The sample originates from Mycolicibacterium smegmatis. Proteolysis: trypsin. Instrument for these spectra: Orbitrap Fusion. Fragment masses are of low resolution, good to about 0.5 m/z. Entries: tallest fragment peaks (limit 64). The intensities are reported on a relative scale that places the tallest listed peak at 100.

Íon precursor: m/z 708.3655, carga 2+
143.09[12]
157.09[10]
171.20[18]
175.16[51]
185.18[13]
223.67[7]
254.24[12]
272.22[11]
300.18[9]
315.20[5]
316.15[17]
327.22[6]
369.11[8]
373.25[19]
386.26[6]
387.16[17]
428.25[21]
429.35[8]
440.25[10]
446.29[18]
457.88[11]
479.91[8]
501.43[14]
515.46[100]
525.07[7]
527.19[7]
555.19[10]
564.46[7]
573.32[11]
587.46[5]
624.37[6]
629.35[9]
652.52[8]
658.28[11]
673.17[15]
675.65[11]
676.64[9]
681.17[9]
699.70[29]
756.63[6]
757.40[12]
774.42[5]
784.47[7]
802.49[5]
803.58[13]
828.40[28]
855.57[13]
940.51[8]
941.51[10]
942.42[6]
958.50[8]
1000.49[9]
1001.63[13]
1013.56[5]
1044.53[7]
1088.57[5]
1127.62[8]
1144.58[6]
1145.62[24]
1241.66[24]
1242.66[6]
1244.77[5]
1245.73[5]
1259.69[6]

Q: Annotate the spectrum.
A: y_1 = 175.16; y_3 = 446.29; y_6 = 774.42; y_8 = 958.50; y_8(2+) = 479.91; y_9(2+) = 515.46; y_10 = 1144.58; y_11(2+) = 629.35; y_12(2+) = 673.17; b_3 = 272.22; b_4 = 387.16; b_9 = 855.57; b_12 = 1241.66; y_1-18 = 157.09; y_3-18 = 428.25; y_5-17 = 658.28; y_6-17 = 757.40; y_7-17 = 828.40; y_8-18 = 940.51; y_8-17 = 941.51; y_10-17 = 1127.62; b_3-18 = 254.24; b_4-18 = 369.11; b_5-18 = 440.25; b_7-18 = 624.37; p-18(2+) = 699.70; y_8-17 iso1 = 942.42; b_12 iso1 = 1242.66

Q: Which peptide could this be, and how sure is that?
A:
#1 ASLDALAVNDRDR (confidence 0.99)

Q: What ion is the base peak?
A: m/z 515.46 is y_9(2+): the last 9 residues (ALAVNDRDR), charge 2+.

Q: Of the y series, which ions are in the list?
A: y1, y3, y6, y8, y9, y10, y11 and y12.

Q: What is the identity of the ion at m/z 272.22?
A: For m/z 272.22, the assignment is b_3: the first 3 residues (ASL), charge 1+.